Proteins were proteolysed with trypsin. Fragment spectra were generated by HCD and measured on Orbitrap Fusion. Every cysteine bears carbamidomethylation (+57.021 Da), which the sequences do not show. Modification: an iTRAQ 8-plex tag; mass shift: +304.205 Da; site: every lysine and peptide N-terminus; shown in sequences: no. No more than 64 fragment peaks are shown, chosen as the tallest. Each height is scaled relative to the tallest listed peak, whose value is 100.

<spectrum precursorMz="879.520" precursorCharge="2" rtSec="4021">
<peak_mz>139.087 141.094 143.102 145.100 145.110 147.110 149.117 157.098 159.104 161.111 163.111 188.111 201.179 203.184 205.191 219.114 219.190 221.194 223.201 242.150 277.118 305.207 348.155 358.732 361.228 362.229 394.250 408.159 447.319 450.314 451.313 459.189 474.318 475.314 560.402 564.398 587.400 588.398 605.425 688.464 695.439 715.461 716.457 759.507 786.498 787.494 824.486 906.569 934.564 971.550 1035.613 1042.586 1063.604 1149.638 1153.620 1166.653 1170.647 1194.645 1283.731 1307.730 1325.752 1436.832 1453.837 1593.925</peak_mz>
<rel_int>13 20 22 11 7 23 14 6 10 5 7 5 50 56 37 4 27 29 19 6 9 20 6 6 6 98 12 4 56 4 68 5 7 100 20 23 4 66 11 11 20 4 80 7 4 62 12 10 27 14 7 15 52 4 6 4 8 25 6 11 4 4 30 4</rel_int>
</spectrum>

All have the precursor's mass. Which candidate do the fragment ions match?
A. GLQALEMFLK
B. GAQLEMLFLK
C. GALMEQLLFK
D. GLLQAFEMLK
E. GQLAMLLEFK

Candidate D. Count the b and y ions that match: 9 for A, 5 for B, 3 for C, 17 for D and 3 for E.

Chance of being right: 99%
Fragment annotation: 451.313 = y1 | 564.398 = y2 | 695.439 = y3 | 824.486 = y4 | 971.550 = y5 | 1042.586 = y6 | 1170.647 = y7 | 1283.731 = y8 | 362.229 = b1 | 475.314 = b2 | 588.398 = b3 | 716.457 = b4 | 787.494 = b5 | 934.564 = b6 | 1063.604 = b7 | 1194.645 = b8 | 1307.730 = b9 | 1153.620 = y7-NH3 | 447.319 = a2 | 560.402 = a3 | 688.464 = a4 | 906.569 = a6 | 1035.613 = a7 | 1166.653 = a8 | 219.114 = internal AF | 242.150 = internal LQ | 277.118 = internal FE | 348.155 = internal AFE | 408.159 = internal FEM